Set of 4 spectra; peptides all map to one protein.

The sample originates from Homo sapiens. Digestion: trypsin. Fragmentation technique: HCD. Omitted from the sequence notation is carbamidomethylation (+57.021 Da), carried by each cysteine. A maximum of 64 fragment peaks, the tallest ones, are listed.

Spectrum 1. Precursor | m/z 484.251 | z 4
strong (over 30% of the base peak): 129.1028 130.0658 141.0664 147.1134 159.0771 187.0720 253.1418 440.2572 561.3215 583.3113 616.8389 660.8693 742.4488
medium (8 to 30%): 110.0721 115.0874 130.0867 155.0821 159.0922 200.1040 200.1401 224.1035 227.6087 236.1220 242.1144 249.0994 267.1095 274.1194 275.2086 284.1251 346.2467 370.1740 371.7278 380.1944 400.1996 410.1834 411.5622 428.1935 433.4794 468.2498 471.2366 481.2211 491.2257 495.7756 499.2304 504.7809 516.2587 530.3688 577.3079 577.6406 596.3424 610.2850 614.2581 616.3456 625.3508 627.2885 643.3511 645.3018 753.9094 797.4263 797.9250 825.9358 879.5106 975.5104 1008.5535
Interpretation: ADPGSWAQLEHPDALAKK (firm)
Identified fragments:
ion	m/z
immonium H	110.0721
y1-H2O	129.1028
y1-NH3	130.0867
y1	147.1134
int(PG)	155.0821
a2	159.0771
immonium W	159.0922
b2	187.0720
int(AQ)	200.1040
int(AK)	200.1401
int(PGS-H2O)	224.1035
int(PGS)	242.1144
int(EH-H2O)	249.0994
int(EH)	267.1095
int(SW)	274.1194
y2	275.2086
b3	284.1251
y3	346.2467
y7²⁺	371.7278
int(LEH)	380.1944
int(PGSW)	428.1935
y8²⁺	440.2572
int(PDALA)	468.2498
y9-H2O²⁺	495.7756
int(PGSWA)	499.2304
y9²⁺	504.7809
y5	530.3688
y10²⁺	561.3215
y16³⁺	583.3113
int(PDALAK)	596.3424
b6	614.2581
y11-H2O²⁺	616.3456
y11-NH3²⁺	616.8389
y11²⁺	625.3508
int(PGSWAQ)	627.2885
b12²⁺	645.3018
y12²⁺	660.8693
y7	742.4488
y13²⁺	753.9094
y14²⁺	797.4263
y14²⁺+i	797.9250
y15²⁺	825.9358
y8	879.5106
y9	1008.5535

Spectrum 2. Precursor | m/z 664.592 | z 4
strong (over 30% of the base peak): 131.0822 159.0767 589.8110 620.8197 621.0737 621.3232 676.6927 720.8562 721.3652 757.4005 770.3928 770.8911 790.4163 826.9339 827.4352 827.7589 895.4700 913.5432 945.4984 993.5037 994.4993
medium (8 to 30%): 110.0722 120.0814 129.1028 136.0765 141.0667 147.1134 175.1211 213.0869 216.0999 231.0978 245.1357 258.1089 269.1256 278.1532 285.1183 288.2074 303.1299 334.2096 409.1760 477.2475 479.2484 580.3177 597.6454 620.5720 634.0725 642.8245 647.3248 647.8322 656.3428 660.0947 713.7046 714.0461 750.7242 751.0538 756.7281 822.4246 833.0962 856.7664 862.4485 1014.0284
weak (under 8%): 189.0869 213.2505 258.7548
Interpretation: ASQTELHVHIVFDGNRVFQAQMK (firm)
Identified fragments:
ion	m/z
immonium H	110.0722
immonium F	120.0814
y1-H2O	129.1028
a2	131.0822
b2-H2O	141.0667
y1	147.1134
b2	159.0767
b3-H2O	269.1256
y2	278.1532
y4	477.2475
y10²⁺	589.8110
y11²⁺	647.3248
y11²⁺+i	647.8322
parent-H2O⁴⁺	660.0947
y18³⁺	713.7046
y12²⁺	720.8562
b20³⁺	750.7242
b20³⁺+i	751.0538
y19³⁺	756.7281
y13²⁺	770.3928
y13²⁺+i	770.8911
y20³⁺	790.4163
y14²⁺	826.9339
y21³⁺	833.0962
y15²⁺	895.4700

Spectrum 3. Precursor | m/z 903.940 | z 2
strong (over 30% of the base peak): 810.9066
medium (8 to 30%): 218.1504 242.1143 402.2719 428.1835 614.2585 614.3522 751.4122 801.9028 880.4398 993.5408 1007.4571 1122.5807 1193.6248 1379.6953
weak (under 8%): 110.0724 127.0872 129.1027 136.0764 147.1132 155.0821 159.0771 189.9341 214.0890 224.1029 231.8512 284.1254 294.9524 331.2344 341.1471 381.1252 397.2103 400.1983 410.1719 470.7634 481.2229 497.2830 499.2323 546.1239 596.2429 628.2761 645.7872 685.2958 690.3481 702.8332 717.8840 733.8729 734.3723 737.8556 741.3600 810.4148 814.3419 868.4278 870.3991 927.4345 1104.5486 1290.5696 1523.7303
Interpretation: ADPGSWAQ[Deamidated]LEHPDALAK (firm)
Identified fragments:
ion	m/z
immonium H	110.0724
int(PG-CO)	127.0872
y1-H2O	129.1027
y1	147.1132
int(PG)	155.0821
a2	159.0771
y2	218.1504
int(PGS-H2O)	224.1029
int(PGS)	242.1143
b3	284.1254
y3	331.2344
b4	341.1471
int(PDAL)	397.2103
y4	402.2719
b5-H2O	410.1719
b5	428.1835
int(PGSWA)	499.2323
b6-H2O	596.2429
b6	614.2585
y6	614.3522
int(PGSWAQ[Deamidated])	628.2761
b12²⁺	645.7872
b7	685.2958
y12²⁺	690.3481
y13²⁺	733.8729
y7	751.4122
y15-H2O²⁺	801.9028
y15²⁺	810.9066
b8	814.3419
y16²⁺	868.4278
b9	927.4345
y9	993.5408
y10	1122.5807
y11	1193.6248
b12	1290.5696
y12	1379.6953

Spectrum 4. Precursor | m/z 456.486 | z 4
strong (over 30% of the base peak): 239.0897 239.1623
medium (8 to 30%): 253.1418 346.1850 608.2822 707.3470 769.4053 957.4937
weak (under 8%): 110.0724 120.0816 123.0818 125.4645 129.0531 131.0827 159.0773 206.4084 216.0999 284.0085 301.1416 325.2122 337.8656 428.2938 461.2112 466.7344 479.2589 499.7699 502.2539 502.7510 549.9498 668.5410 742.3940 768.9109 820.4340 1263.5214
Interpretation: ASQTELHVHIVFDGNR (firm)
Identified fragments:
ion	m/z
immonium H	110.0724
immonium F	120.0816
a2	131.0827
b2	159.0773
y3	346.1850
y4	461.2112
y12³⁺	479.2589
b9²⁺	502.2539
y5	608.2822
y6	707.3470
y7	820.4340
y8	957.4937

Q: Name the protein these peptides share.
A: Integrin beta-1-binding protein 2 (ITGB1BP2, Q9UKP3).

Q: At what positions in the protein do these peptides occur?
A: ASQTELHVHIVFDGNR (247-262), ASQTELHVHIVFDGNRVFQAQMK (247-269), ADPGSWAQLEHPDALAK (295-311), ADPGSWAQLEHPDALAKK (295-312).

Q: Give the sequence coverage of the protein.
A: The sequence coverage is 41 of 347 residues, equal to 12%.